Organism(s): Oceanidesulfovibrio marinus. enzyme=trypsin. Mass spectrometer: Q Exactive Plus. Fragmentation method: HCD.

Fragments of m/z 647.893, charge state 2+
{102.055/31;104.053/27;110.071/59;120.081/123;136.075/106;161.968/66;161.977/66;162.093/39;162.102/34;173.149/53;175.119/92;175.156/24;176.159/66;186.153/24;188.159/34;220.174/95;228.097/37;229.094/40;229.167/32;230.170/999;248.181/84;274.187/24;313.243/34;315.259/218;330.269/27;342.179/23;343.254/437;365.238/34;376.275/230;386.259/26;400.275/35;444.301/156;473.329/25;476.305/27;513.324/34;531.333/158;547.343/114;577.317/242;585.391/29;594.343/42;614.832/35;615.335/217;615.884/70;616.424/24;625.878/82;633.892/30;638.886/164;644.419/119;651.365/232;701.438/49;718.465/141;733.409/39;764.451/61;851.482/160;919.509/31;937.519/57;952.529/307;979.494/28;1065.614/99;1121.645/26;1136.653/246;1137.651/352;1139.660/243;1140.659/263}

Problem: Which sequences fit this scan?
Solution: (tmt)-LTSIGW(diox)K(tmt) 0.90

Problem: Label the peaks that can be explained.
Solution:
- 230.170: cleaved tag
- 315.259: a1
- 343.254: b1
- 376.275: y1
- 444.301: b2
- 513.324: b3-H2O
- 531.333: b3
- 577.317: y2-NH3
- 594.343: y2
- 616.424: a4
- 638.886: p-H2O++
- 644.419: b4
- 651.365: y3
- 701.438: b5
- 764.451: y4
- 851.482: y5
- 919.509: b6
- 952.529: y6

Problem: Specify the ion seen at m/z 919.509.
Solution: m/z 919.509, ion b6, the first 6 residues (LTSIGW), charge 1+.

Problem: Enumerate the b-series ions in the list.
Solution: b1, b2, b3, b4, b5 and b6.